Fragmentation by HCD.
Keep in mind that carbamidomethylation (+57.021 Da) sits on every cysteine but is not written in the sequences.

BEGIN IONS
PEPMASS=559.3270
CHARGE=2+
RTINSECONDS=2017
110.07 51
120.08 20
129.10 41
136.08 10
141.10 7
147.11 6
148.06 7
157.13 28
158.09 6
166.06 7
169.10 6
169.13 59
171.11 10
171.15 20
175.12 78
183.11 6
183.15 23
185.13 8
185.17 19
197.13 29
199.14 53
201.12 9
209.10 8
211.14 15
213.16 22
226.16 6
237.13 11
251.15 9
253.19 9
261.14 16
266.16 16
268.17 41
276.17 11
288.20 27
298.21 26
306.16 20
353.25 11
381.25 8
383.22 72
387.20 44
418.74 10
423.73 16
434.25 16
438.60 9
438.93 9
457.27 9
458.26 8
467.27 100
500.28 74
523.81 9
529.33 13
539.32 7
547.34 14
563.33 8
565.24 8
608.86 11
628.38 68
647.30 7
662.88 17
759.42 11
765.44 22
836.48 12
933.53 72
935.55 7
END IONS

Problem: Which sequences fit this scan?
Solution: AIPAHKLPDR
Probability: 99%

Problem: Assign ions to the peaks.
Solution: {"y1": 175.12, "y3": 387.20, "y4": 500.28, "y5": 628.38, "y6": 765.44, "y6++": 383.22, "y7": 836.48, "y7++": 418.74, "y8": 933.53, "y8++": 467.27, "y9++": 523.81, "b2": 185.13, "y1-NH3": 158.09, "y8-H2O++": 458.26, "a2": 157.13, "int(PA-CO)": 141.10, "int(PA)": 169.10, "int(IP-CO)": 183.15, "int(AH)": 209.10, "int(IP)": 211.14, "int(HK)": 266.16, "int(PAH)": 306.16, "int(PAHK)": 434.25, "int(PAHKL)": 547.34, "imm. H": 110.07}

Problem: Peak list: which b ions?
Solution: b2.

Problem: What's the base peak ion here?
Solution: Peak m/z 467.27 -> y8++: the last 8 residues (PAHKLPDR), charge 2+.

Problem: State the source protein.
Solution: Mitogen-activated protein kinase kinase kinase kinase 3 (MAP4K3, Q8IVH8), residues 645 to 654.

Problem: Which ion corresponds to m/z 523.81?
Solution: m/z 523.81 is due to y9++, that is, the last 9 residues (IPAHKLPDR), charge 2+.